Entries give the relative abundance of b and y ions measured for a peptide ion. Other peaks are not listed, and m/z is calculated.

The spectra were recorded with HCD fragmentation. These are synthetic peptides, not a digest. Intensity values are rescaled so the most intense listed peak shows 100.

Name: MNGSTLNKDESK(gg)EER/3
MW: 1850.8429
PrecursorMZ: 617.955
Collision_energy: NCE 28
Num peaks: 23
175.119 3 y1+
246.091 16 b2+
303.112 5 b3+
304.162 6 y2+
338.175 1 y4++
381.691 2 y5++
390.144 1 b4+
433.204 5 y3+
503.725 2 y7++
567.773 4 y8++
624.794 15 y9++
675.342 3 y4+
681.336 16 y10++
731.860 27 y11++
762.374 8 y5+
774.852 1 b13++
775.376 18 y12++
803.887 100 y13++
860.908 81 y14++
891.417 5 y6+
1006.444 8 y7+
1134.539 2 y8+
1248.582 3 y9+

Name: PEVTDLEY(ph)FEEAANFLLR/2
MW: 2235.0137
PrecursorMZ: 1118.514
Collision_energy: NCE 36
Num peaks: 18
175.119 25 y1+
227.103 100 b2+
288.203 10 y2+
326.171 38 b3+
401.287 10 y3+
427.219 10 b4+
542.246 26 b5+
548.355 4 y4+
662.398 11 y5+
733.436 15 y6+
784.372 3 b7+
804.473 25 y7+
933.515 28 y8+
1062.558 21 y9+
1209.626 33 y10+
1452.656 17 y11+
1581.698 9 y12+
1694.783 9 y13+

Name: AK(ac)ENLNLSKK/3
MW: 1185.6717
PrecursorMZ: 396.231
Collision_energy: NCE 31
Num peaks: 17
147.113 41 y1+
238.166 3 y4++
242.150 100 b2+
275.208 21 y2+
351.729 2 y6++
362.240 59 y3+
371.193 29 b3+
408.751 6 y7++
473.272 3 y8++
475.324 58 y4+
485.235 37 b4+
558.325 13 y9++
589.367 39 y5+
598.320 19 b5+
702.451 12 y6+
816.494 10 y7+
945.536 6 y8+

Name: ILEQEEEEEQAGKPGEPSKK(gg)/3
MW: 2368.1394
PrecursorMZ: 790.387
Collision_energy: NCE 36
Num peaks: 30
227.175 26 b2+
356.218 5 b3+
389.251 11 y2+
428.730 5 y7++
476.283 7 y3+
484.277 1 b4+
521.288 1 y9++
556.807 2 y10++
573.336 64 y4+
613.319 3 b5+
620.836 1 y11++
685.357 4 y12++
702.378 3 y5+
749.878 5 y13++
759.400 9 y6+
805.881 1 b14++
814.400 3 y14++
856.452 100 y7+
878.921 4 y15++
943.442 3 y16++
984.547 6 y8+
1007.472 2 y17++
1041.569 21 y9+
1071.993 3 y18++
1112.606 17 y10+
1128.535 1 y19++
1240.664 4 y11+
1369.707 5 y12+
1498.750 3 y13+
1627.792 2 y14+

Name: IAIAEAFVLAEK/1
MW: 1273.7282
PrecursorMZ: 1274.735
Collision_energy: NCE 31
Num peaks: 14
298.213 15 b3+
347.193 15 y3+
369.250 11 b4+
460.277 48 y4+
498.292 22 b5+
559.345 37 y5+
569.329 69 b6+
706.413 36 y6+
716.398 100 b7+
777.451 37 y7+
815.466 99 b8+
906.493 18 y8+
928.550 24 b9+
977.530 13 y9+

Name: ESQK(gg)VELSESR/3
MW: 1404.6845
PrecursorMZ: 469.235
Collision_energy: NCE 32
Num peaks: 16
175.119 8 y1+
217.082 6 b2+
239.616 3 y4++
262.151 41 y2+
294.143 1 b4++
296.158 1 y5++
345.140 1 b3+
391.194 21 y3+
478.226 100 y4+
531.283 2 y8++
587.278 5 b4+
591.310 76 y5+
686.347 3 b5+
720.352 56 y6+
815.389 3 b6+
819.421 10 y7+

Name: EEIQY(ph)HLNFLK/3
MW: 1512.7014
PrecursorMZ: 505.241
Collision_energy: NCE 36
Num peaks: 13
147.113 100 y1+
259.092 16 b2+
260.197 44 y2+
261.158 4 y4++
386.229 15 y6++
407.265 23 y3+
507.744 35 y7++
521.308 32 y4+
571.773 12 y8++
628.315 6 y9++
634.392 29 y5+
771.451 22 y6+
1014.481 20 y7+

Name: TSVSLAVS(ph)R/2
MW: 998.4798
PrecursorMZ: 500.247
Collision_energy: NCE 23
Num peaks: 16
175.119 5 y1+
189.087 50 b2+
288.155 14 b3+
342.117 8 y2+
356.673 3 y6++
375.187 14 b4+
406.207 21 y7++
441.186 6 y3+
449.723 4 y8++
488.271 4 b5+
512.223 45 y4+
559.309 2 b6+
625.307 29 y5+
712.339 100 y6+
811.407 47 y7+
898.439 7 y8+

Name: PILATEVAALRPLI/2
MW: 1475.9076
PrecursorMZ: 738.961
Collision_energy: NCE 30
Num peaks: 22
211.144 100 b2+
324.228 50 b3+
342.239 21 y3+
395.265 32 b4+
496.313 7 b5+
498.340 21 y4+
568.345 10 b11++
611.424 14 y5+
625.356 14 b6+
673.414 2 b13++
682.461 30 y6+
724.424 11 b7+
753.498 56 y7+
795.461 6 b8+
852.567 39 y8+
866.498 5 b9+
981.609 30 y9+
1082.657 60 y10+
1135.683 17 b11+
1153.694 54 y11+
1266.778 58 y12+
1379.862 6 y13+